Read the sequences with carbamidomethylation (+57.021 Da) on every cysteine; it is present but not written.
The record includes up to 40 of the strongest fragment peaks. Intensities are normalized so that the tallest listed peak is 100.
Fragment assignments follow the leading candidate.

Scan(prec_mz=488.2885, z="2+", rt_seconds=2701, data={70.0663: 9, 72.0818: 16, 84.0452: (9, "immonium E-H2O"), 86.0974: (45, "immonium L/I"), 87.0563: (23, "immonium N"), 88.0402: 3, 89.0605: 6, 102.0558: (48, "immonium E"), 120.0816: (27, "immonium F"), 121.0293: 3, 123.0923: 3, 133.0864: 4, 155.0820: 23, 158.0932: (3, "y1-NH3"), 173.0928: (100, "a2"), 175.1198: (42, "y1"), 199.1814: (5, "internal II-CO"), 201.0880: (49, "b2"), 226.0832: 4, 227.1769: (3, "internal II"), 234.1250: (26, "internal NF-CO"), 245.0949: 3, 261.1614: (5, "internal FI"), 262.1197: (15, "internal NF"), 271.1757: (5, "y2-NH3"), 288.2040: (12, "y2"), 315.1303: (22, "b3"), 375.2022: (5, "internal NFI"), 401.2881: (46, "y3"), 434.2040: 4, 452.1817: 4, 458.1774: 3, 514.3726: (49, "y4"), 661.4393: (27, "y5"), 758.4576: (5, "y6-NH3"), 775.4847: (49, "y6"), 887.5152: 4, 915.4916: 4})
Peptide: AENFIILR [99%]
Modified residues: none
Elemental formula: C45H74N12O12
Theoretical neutral mass: 974.5549 Da
Precursor mass error: +7.7 ppm
Share of listed intensity explained: 87%
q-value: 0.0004

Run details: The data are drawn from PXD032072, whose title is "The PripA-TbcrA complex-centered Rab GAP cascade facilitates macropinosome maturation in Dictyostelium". Source species: Dictyostelium discoideum. The proteins underwent trypsin digestion. The mass spectrometer used was Q Exactive, with HCD as the fragmentation method.